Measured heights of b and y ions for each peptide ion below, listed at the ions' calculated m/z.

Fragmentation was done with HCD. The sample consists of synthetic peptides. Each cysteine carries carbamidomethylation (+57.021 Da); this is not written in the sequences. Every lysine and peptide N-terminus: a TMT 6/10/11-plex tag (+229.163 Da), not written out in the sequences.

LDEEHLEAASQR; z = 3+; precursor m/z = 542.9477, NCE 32
<peaks>
[427.216 100.0] [b5^2+]
[661.326 84.0] [y6]
[716.366 82.0] [b4]
[774.410 49.0] [y7]
[532.284 44.0] [y5]
[548.280 24.0] [b7^2+]
[587.324 21.0] [b3]
[461.247 16.0] [y4]
[483.758 16.0] [b6^2+]
[853.425 16.0] [b5]
[456.238 15.0] [y8^2+]
[458.281 14.0] [b2]
[583.798 12.0] [b8^2+]
[175.119 8.0] [y1]
[390.210 7.0] [y3]
[520.760 5.0] [y9^2+]
[619.317 5.0] [b9^2+]
[585.281 3.0] [y10^2+]
[911.469 3.0] [y8]
[303.178 2.0] [y2]
[343.254 2.0] [b1]
[726.862 2.0] [b11^2+]
[642.794 1.0] [y11^2+]
[662.833 1.0] [b10^2+]
</peaks>

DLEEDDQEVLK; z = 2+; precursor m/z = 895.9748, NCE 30
<peaks>
[376.276 100.0] [y1]
[946.420 79.0] [b6]
[845.529 64.0] [y5]
[831.393 63.0] [b5]
[489.360 60.0] [y2]
[345.197 59.0] [b1]
[960.556 44.0] [y6]
[587.324 42.0] [b3]
[588.428 35.0] [y3]
[1203.521 31.0] [b8]
[458.281 30.0] [b2]
[1302.590 26.0] [b9]
[716.366 25.0] [b4]
[1415.674 23.0] [b10]
[1204.626 19.0] [y8]
[1075.583 17.0] [y7]
[717.471 13.0] [y4]
[1074.479 13.0] [b7]
[1446.753 13.0] [y10]
[1333.668 11.0] [y9]
</peaks>

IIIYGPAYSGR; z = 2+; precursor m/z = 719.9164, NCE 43
<peaks>
[343.254 100.0] [b1]
[456.338 72.0] [b2]
[569.422 42.0] [b3]
[789.507 32.0] [b5]
[175.119 26.0] [y1]
[870.410 21.0] [y8]
[1096.579 21.0] [y10]
[707.347 19.0] [y7]
[983.495 18.0] [y9]
[732.486 12.0] [b4]
[650.326 10.0] [y6]
[232.140 9.0] [y2]
[319.172 9.0] [y3]
[482.236 6.0] [y4]
[957.597 6.0] [b7]
[553.273 2.0] [y5]
[1264.714 2.0] [b10]
</peaks>

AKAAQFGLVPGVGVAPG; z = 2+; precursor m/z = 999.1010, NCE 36
<peaks>
[623.390 100.0] [b8^2+]
[173.092 68.0] [y2]
[672.924 51.0] [b9^2+]
[1245.772 26.0] [b8]
[244.129 17.0] [y3]
[1344.840 15.0] [b9]
[1132.688 14.0] [b7]
[658.465 9.0] [b2]
[928.598 9.0] [b5]
[653.362 8.0] [y8]
[729.502 7.0] [b3]
[800.539 7.0] [b4]
[1075.666 6.0] [b6]
[749.961 4.0] [b11^2+]
[301.207 3.0] [b1]
[828.006 1.0] [b13^2+]
</peaks>

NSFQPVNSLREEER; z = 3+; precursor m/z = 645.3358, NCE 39
<peaks>
[175.119 100.0] [y1]
[706.372 59.0] [b4]
[578.314 50.0] [b3]
[431.245 45.0] [b2]
[304.162 27.0] [y2]
[344.213 16.0] [b1]
[880.444 16.0] [b13^2+]
[614.818 13.0] [y10^2+]
[562.247 11.0] [y4]
[433.204 9.0] [y3]
[815.923 8.0] [b12^2+]
[795.897 7.0] [y13^2+]
[416.220 5.0] [y6^2+]
[752.381 5.0] [y12^2+]
[459.736 4.0] [y7^2+]
[686.880 4.0] [b10^2+]
[1228.628 4.0] [y10]
[803.425 3.0] [b5]
[359.678 2.0] [y5^2+]
[678.847 2.0] [y11^2+]
[751.402 2.0] [b11^2+]
[516.757 1.0] [y8^2+]
</peaks>

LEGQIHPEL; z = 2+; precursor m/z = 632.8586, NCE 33
<peaks>
[358.197 100.0] [y3]
[770.461 51.0] [b5]
[907.520 38.0] [b6]
[657.377 35.0] [b4]
[454.264 33.0] [b6^2+]
[567.311 21.0] [b8^2+]
[495.256 7.0] [y4]
[261.145 6.0] [y2]
[472.297 5.0] [b2]
[343.254 4.0] [b1]
[502.790 4.0] [b7^2+]
[529.318 2.0] [b3]
</peaks>

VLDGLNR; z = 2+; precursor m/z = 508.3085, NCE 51
<peaks>
[175.119 100.0] [y1]
[459.267 93.0] [y4]
[557.350 85.0] [b3]
[329.239 73.0] [b1]
[614.371 46.0] [b4]
[442.323 31.0] [b2]
[289.162 10.0] [y2]
[574.294 5.0] [y5]
[687.378 4.0] [y6]
[402.246 3.0] [y3]
[727.455 1.0] [b5]
</peaks>

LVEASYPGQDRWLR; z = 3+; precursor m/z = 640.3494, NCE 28
<peaks>
[315.695 100.0] [y4^2+]
[175.119 47.0] [y1]
[674.841 42.0] [y11^2+]
[729.434 36.0] [b5]
[873.469 36.0] [y6]
[872.965 33.0] [b13^2+]
[788.897 27.0] [y13^2+]
[571.365 25.0] [b3]
[343.254 21.0] [b1]
[514.275 20.0] [y8^2+]
[892.498 18.0] [b6]
[642.402 13.0] [b4]
[739.363 13.0] [y12^2+]
[1289.657 11.0] [b10]
[442.323 10.0] [b2]
[723.383 9.0] [b11^2+]
[816.423 9.0] [b12^2+]
[474.282 6.0] [y3]
[595.807 5.0] [y9^2+]
[288.203 3.0] [y2]
[639.323 3.0] [y10^2+]
[373.209 2.0] [y5^2+]
[437.238 2.0] [y6^2+]
</peaks>

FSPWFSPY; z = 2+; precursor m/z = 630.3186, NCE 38
<peaks>
[279.134 100.0] [y2]
[464.271 43.0] [b2]
[747.403 38.0] [b4]
[377.239 22.0] [b1]
[894.471 18.0] [b5]
[981.503 8.0] [b6]
[366.166 7.0] [y3]
[182.081 5.0] [y1]
[561.323 3.0] [b3]
</peaks>